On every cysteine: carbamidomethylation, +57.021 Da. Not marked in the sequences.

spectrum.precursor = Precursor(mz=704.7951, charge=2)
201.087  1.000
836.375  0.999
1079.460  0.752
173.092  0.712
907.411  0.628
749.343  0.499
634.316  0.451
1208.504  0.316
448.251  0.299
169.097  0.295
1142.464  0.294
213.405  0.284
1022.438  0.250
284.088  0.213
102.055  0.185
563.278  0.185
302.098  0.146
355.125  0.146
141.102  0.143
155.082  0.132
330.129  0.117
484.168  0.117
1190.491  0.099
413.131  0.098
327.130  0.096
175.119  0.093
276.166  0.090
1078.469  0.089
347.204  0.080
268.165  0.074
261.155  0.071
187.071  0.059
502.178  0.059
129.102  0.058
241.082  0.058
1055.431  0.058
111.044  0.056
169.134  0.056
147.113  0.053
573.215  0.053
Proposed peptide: AEEGDASDADTATR
Estimated confidence: 0.99
PTMs: none | Elemental formula: C53H85N17O28 | Calculated mass: 1407.5750 Da | Precursor error: +0.5 ppm | Matched intensity: 78% | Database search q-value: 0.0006 | Residues whose order the peaks leave open: A1-E2
Ions assigned:
201.087  1.000 (b2)
836.375  0.999 (y8)
1079.460  0.752 (y11)
173.092  0.712 (a2)
907.411  0.628 (y9)
749.343  0.499 (y7)
634.316  0.451 (y6)
1208.504  0.316 (y12)
448.251  0.299 (y4)
169.097  0.295 (?)
1142.464  0.294 (?)
213.405  0.284 (?)
1022.438  0.250 (y10)
284.088  0.213 (int EGD-H2O)
102.055  0.185 (Imm-E)
563.278  0.185 (y5)
302.098  0.146 (int EGD)
355.125  0.146 (?)
141.102  0.143 (?)
155.082  0.132 (?)
330.129  0.117 (b3)
484.168  0.117 (b5-H2O)
1190.491  0.099 (y12-H2O)
413.131  0.098 (?)
327.130  0.096 (?)
175.119  0.093 (y1)
276.166  0.090 (y2)
1078.469  0.089 (?)
347.204  0.080 (y3)
268.165  0.074 (?)
261.155  0.071 (?)
187.071  0.059 (int EG)
502.178  0.059 (b5)
129.102  0.058 (?)
241.082  0.058 (?)
1055.431  0.058 (?)
111.044  0.056 (?)
169.134  0.056 (?)
147.113  0.053 (?)
573.215  0.053 (b6)

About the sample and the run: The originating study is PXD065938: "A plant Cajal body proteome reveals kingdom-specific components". Source species: Nicotiana benthamiana. Sample details: material: leaf; extract: streptavidin-enriched biotinylated proteins; treatment: biotin labelling; method: Q Exactive HF, top7; pooled peak list. The proteins underwent trypsin digestion. Note that fragments of known charge are reported as if singly charged.